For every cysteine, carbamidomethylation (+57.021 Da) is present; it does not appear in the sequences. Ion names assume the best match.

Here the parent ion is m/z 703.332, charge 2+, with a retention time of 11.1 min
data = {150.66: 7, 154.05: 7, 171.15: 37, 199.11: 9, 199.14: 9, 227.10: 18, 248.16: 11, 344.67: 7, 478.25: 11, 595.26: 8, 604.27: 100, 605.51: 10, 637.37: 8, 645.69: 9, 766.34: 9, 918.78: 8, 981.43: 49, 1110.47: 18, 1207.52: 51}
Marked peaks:
y2 +TK 248.16
y4 +TE 478.25
y6 +CQ 766.34
y8 +SQ 981.43
y9 +E 1110.47
y10 +P 1207.52
y10^2 604.27
b2 +VV 199.14
y10-H2O^2 595.26
a2 171.15
int(PE-CO) 199.11
int(PE) 227.10
Best candidate: VVPESQCQTETK
Conf.: 99%
Molecular formula: C57H96N16O23S | Intensity explained: 85% | Residues whose order the peaks leave open: S5-Q6, C7-Q8, T9-E10, T11-K12

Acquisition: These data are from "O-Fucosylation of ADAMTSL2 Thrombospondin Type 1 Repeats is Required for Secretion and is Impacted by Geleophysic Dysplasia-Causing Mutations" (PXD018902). The sample was taken from Mus musculus. Recorded for this sample: strain: HEK293T (expression host); material: purified recombinant ADAMTSL2-Myc-6xHis protein. The digest was prepared with trypsin. Precursors were fragmented using HCD; instrument: Q Exactive.